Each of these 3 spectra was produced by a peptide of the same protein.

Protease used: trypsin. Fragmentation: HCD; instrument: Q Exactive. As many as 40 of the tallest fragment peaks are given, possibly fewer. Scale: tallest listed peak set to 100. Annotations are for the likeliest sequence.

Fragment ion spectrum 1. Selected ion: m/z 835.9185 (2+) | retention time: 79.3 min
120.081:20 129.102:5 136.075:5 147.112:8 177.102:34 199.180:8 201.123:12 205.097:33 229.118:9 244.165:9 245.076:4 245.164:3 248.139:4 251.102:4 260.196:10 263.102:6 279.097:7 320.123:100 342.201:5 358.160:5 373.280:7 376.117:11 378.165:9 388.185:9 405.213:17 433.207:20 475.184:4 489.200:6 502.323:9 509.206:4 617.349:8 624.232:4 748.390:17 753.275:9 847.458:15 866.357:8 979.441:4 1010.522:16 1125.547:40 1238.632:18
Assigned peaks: imm F 120.081; y1-H2O 129.102; imm Y 136.075; y1 147.112; a2 177.102; DL-CO internal 201.123; b2 205.097; DL internal 229.118; DE internal 245.076; DY-CO internal 251.102; y2 260.196; FD internal 263.102; DY internal 279.097; b3 320.123; DLI internal 342.201; DEI internal 358.160; y3 373.280; MDE internal 376.117; DYV internal 378.165; a4 405.213; b4 433.207; VMDE internal 475.184; MDEI internal 489.200; y4 502.323; DYVM internal 509.206; y5 617.349; y6 748.390; y7 847.458; y8 1010.522; y9 1125.547; y10 1238.632
Best match: GFDLIDYVMDEILK
Conf.: confident, 99%

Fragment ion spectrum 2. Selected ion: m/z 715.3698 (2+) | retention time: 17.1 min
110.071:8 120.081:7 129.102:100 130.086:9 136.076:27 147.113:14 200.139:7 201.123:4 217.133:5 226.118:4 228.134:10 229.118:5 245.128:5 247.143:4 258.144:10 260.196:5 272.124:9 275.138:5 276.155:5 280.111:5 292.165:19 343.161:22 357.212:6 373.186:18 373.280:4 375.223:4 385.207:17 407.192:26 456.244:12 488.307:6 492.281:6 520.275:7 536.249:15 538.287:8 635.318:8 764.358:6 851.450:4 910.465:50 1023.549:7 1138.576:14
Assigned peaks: imm F 120.081; y1-H2O 129.102; y1-NH3 130.086; imm Y 136.076; y1 147.113; DI-CO internal 201.123; PF-CO internal 217.133; DI internal 229.118; PF internal 245.128; y2-H2O 258.144; b2-NH3 275.138; y2 276.155; b2 292.165; y3-H2O 357.212; PFQ internal 373.186; y3 375.223; b3 407.192; a4 492.281; b4 520.275; PFQY internal 536.249; y4 538.287; PFQYV internal 635.318; PFQYVE internal 764.358; y7 910.465; y8 1023.549; y9 1138.576
Best match: YKDIPFQYVEK
Conf.: confident, 99%

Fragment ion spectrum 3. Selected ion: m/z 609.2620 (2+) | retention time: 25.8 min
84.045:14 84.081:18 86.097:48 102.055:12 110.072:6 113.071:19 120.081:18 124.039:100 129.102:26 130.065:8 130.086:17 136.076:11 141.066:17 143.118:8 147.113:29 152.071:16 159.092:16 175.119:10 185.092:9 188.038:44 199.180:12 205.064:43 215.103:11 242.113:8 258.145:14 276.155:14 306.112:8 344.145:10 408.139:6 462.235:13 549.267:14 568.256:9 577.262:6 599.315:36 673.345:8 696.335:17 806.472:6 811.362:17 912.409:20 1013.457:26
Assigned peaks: imm E-H2O 84.045; imm K-NH3 84.081; imm E 102.055; imm F 120.081; y1-H2O 129.102; y1-NH3 130.086; b2-CH4SO 141.066; y1 147.113; imm W 159.092; b2 205.064; b3-CH4SO 242.113; y2-H2O 258.145; y2 276.155; b3 306.112; y3 462.235; y4 549.267; parent-CH4SO++ 577.262; y5 696.335; y6 811.362; y7 912.409; y8 1013.457
Best match: GM[Oxidation]TTDFSWEK
Conf.: confident, 99%

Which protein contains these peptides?
Glycogen synthase (glgA, A3DC42, Acetivibrio thermocellus).

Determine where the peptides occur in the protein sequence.
YKDIPFQYVEK (47-57), GFDLIDYVMDEILK (310-323), GMTTDFSWEK (456-465).

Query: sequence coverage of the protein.
Together they cover 35 out of 480 residues (7%).